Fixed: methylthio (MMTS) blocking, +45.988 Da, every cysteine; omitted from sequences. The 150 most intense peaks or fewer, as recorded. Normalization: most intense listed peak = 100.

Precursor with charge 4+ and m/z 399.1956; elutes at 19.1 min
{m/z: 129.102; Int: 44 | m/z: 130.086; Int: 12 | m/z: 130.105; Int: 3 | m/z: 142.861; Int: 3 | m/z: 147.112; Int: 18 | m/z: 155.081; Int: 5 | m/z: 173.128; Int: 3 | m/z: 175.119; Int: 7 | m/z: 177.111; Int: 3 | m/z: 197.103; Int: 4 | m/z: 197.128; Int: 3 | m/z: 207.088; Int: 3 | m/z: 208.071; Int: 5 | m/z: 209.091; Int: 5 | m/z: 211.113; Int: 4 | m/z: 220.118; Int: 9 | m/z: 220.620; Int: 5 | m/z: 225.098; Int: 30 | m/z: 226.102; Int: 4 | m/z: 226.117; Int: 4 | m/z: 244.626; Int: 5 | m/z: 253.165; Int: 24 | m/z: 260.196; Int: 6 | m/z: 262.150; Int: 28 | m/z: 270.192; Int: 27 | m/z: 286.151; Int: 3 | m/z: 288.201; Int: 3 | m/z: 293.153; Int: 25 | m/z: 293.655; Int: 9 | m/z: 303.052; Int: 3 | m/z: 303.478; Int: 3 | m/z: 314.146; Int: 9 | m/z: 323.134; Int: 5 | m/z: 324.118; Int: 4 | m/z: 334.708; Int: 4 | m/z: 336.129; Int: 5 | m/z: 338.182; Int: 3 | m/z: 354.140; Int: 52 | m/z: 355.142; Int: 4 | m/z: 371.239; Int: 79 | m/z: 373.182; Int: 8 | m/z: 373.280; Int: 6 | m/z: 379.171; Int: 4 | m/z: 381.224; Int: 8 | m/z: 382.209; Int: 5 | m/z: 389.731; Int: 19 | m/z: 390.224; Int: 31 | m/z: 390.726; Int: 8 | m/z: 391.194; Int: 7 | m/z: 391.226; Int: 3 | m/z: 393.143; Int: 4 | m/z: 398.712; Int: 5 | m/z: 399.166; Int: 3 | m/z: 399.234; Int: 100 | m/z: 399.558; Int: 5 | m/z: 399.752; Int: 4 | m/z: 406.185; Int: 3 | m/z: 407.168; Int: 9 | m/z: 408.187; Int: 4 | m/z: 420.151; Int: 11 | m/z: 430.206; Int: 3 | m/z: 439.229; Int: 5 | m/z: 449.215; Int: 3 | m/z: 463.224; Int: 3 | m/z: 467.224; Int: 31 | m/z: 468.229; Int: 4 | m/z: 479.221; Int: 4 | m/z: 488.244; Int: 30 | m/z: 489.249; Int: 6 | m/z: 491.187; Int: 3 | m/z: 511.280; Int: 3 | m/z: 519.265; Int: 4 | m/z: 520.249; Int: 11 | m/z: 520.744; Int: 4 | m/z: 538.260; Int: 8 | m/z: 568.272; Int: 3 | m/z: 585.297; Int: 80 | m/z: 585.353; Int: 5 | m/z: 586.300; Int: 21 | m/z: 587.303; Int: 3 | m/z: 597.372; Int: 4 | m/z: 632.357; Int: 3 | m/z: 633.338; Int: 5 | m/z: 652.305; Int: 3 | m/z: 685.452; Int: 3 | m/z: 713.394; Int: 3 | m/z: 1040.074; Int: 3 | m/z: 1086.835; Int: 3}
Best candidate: SHELANNDKPPESR, probability 99%
PTMs: none; Calculated mass: 1592.7543 Da; Bonds covered: 11 of 13; Protein: Importin N-terminal domain-containing protein (AXG93_369s1380, A0A176VSM4); Location: 43-56; Taxon: Marchantia polymorpha; Residues the ladder does not order: S1-H2, N7-D8
Ions assigned:
ion	m/z
y1	175.119
y2	262.150
y3	391.194
y4	488.244
y4(2+)	244.626
y5	585.297
y5(2+)	293.153
y6	713.394
b2	225.098
b3	354.140
b4	467.224
b5	538.260
b6	652.305
y3-H2O	373.182
y5-NH3	568.272
y8-NH3(2+)	463.224
b2-H2O	207.088
b3-H2O	336.129
b4-H2O	449.215
b5-H2O	520.249
a2	197.103
a4	439.229
b2 iso1	226.102
y5(2+) iso1	293.655
b3 iso1	355.142
b4 iso1	468.229
y4 iso1	489.249
y5 iso1	586.300
y5 iso2	587.303

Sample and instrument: The sample derives from Marchantia polymorpha. The peptides come from proteins digested with trypsin. Fragmentation by HCD; spectra measured on Orbitrap Exploris 480.